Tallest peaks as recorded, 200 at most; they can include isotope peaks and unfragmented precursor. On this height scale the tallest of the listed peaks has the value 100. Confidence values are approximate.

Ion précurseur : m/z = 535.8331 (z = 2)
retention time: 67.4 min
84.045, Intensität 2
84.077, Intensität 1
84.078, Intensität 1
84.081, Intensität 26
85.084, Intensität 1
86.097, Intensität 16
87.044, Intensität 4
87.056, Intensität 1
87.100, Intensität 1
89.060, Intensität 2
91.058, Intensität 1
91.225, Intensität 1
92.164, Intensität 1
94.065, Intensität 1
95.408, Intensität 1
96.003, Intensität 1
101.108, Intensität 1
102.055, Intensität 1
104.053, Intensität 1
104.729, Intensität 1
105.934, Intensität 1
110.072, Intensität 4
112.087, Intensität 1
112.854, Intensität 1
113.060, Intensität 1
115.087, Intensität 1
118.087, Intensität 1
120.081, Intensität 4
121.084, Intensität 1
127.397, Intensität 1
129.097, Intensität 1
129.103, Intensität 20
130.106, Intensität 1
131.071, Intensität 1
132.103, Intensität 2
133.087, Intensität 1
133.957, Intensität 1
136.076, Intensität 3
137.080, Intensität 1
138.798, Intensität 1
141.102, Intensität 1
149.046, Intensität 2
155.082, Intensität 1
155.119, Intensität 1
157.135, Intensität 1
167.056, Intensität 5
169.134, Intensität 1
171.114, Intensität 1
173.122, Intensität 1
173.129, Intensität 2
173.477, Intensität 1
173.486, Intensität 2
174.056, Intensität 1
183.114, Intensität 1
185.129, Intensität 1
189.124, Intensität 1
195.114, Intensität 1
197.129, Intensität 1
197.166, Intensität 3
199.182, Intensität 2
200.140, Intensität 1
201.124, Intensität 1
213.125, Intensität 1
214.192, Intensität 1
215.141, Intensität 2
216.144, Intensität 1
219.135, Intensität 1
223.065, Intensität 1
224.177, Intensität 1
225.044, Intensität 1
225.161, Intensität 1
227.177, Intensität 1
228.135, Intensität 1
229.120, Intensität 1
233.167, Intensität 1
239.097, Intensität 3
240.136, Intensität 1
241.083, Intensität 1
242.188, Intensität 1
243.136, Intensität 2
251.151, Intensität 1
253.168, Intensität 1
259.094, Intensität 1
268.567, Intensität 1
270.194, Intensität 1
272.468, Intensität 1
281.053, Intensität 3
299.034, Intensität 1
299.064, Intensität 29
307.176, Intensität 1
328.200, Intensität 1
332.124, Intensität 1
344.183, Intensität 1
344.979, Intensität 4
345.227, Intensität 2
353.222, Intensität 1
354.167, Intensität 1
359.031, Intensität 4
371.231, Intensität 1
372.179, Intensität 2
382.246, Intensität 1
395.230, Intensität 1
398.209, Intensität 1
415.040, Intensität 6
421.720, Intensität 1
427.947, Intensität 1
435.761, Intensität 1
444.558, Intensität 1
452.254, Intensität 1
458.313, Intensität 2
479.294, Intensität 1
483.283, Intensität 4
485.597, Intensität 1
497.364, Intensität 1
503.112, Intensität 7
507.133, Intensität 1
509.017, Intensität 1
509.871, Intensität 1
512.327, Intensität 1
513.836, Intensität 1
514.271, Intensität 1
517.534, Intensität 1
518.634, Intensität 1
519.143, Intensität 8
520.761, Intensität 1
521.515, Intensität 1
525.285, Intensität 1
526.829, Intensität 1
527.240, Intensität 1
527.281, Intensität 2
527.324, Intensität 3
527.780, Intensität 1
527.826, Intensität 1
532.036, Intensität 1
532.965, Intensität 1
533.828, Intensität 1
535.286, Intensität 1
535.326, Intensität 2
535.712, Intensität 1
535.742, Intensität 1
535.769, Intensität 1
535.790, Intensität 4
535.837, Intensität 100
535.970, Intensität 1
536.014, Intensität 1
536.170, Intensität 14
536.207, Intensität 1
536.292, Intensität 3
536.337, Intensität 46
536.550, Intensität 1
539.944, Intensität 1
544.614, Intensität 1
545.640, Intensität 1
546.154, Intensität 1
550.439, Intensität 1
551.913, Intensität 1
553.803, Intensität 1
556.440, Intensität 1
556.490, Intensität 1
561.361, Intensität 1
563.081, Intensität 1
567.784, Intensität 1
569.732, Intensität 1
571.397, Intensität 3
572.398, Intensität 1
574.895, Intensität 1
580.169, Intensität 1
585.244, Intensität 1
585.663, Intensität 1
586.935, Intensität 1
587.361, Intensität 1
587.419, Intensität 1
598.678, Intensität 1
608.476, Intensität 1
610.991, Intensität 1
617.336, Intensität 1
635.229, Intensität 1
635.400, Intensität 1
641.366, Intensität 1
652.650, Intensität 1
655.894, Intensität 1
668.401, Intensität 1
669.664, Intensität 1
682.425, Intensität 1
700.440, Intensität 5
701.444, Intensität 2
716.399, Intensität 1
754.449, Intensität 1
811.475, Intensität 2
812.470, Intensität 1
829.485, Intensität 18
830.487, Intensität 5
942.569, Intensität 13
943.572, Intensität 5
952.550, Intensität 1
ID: KLEEILRGL
Confidence in the match: almost certain
Other candidates: none close
Mods: none | Chemical formula: C48H87N13O14 | Precursor error: +2.0 ppm | Intensity explained: 44% | Bond coverage: 8 of 8 | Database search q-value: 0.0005 | Taxon: Homo sapiens | Observed mass: 1069.652 Da | Order not fixed by the main ion series: none
Marked peaks:
- 84.045: imm. E-H2O
- 84.081: imm. K-NH3
- 85.084: imm. K-NH3 M+1
- 86.097: imm. L/I
- 87.100: imm. L/I M+1
- 101.108: a1
- 102.055: imm. E
- 112.087: imm. R-NH3
- 132.103: y1
- 171.114: y2-H2O
- 189.124: y2
- 214.192: a2
- 224.177: b2-H2O
- 225.161: b2-NH3
- 242.188: b2
- 328.200: y3-NH3
- 345.227: y3
- 353.222: b3-H2O
- 354.167: internal-LEE-H2O
- 371.231: b3
- 372.179: internal-LEE
- 458.313: y4
- 526.829: p-H2O 2+
- 527.324: p-NH3 2+
- 527.826: p-NH3 2+ M+1
- 535.837: p 2+
- 571.397: y5
- 572.398: y5 M+1
- 682.425: y6-H2O
- 700.440: y6
- 701.444: y6 M+1
- 811.475: y7-H2O
- 829.485: y7
- 830.487: y7 M+1
- 942.569: y8
- 943.572: y8 M+1

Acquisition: The sample originates from Homo sapiens. The sample: run type: fraction series; strain: SK-N-MC expressing HLA-A*02:01; material: cells; health: Ewing sarcoma; treatment: interferon gamma; dose: 100 IU/mL; time: 24 h; extract: HLA class I peptides (bb7.2 immunoprecipitation); fraction: 6. The peptides went into the measurement without being digested by a protease. The mass spectrometer used was Orbitrap Fusion, with HCD as the fragmentation method.